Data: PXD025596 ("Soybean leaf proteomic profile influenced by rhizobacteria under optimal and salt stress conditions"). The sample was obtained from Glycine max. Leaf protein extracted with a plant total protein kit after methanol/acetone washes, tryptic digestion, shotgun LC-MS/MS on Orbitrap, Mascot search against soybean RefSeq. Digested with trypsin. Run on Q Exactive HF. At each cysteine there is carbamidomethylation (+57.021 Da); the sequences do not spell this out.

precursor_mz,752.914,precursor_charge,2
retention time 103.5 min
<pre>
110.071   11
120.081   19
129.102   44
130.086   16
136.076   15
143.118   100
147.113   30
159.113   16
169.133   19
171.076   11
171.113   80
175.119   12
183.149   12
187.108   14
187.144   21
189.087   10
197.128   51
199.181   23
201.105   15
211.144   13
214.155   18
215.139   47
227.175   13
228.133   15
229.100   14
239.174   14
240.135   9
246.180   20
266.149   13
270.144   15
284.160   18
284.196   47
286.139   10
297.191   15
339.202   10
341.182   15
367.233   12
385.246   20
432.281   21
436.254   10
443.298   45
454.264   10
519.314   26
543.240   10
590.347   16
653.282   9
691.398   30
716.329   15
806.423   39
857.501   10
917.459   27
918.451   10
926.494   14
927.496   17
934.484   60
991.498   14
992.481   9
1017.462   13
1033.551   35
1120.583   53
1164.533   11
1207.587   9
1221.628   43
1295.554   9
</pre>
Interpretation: GILTSVQDTASSVVK (prob. 0.99)
Formula: C64H113N17O24; Calculated mass: 1503.8144 Da; Explained intensity: 67%; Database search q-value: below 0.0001; Protein: Plastid lipid-associated protein/fibrillin conserved domain-containing protein (LOC100800029, I1KZW8); Location: 245-259
Fragment annotation: 129.102 (y1-H2O), 130.086 (y1-NH3), 143.118 (a2), 147.113 (y1), 159.113 (int SV-CO), 171.076 (int TS-H2O), 171.113 (b2), 187.108 (int SV), 187.144 (int LT-CO), 189.087 (int TS), 197.128 (int LT-H2O), 199.181 (int IL-CO), 215.139 (int LT), 227.175 (int IL), 228.133 (int VQ), 246.180 (y2), 284.196 (b3), 367.233 (b4-H2O), 385.246 (b4), 432.281 (y4), 454.264 (b5-H2O), 519.314 (y5), 590.347 (y6), 691.398 (y7), 806.423 (y8), 917.459 (y9-NH3), 934.484 (y9), 1033.551 (y10), 1120.583 (y11), 1221.628 (y12)